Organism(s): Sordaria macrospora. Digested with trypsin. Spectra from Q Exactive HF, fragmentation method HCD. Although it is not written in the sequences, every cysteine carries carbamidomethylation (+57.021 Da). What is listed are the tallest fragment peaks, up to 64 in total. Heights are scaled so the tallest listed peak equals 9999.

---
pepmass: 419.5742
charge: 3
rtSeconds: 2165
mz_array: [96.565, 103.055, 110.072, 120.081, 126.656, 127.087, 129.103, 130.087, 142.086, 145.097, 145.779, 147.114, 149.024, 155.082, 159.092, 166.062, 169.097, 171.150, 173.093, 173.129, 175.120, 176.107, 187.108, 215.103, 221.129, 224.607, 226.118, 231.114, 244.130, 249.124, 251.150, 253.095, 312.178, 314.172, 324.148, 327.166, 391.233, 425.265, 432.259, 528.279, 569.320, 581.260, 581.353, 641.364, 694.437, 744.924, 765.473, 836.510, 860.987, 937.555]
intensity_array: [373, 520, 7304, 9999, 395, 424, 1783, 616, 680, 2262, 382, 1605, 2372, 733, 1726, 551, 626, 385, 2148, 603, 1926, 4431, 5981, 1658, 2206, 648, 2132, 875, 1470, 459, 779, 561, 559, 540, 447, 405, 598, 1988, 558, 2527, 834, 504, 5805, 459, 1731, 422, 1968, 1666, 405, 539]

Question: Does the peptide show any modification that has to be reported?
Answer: No reportable modification.

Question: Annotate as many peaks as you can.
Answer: 175.120 (y1), 312.178 (y2), 425.265 (y3), 581.353 (y5), 694.437 (y6), 765.473 (y7), 836.510 (y8), 937.555 (y9), 249.124 (b2), 231.114 (b2-H2O), 221.129 (a2), 145.097 (internal-TA-CO), 155.082 (internal-TA-H2O), 173.093 (internal-TA), 226.118 (internal-ATA-H2O), 244.130 (internal-ATA), 251.150 (internal-LH), 110.072 (immonium H), 120.081 (immonium F)

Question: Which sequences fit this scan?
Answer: FTATAALGVLHR
How sure: 99%

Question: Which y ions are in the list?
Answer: y1, y2, y3, y5, y6, y7, y8 and y9.

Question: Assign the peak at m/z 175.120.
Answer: Assignment for m/z 175.120: y1, i.e. the last residue (R), charge 1+.

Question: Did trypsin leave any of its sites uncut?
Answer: Missed cleavages: none.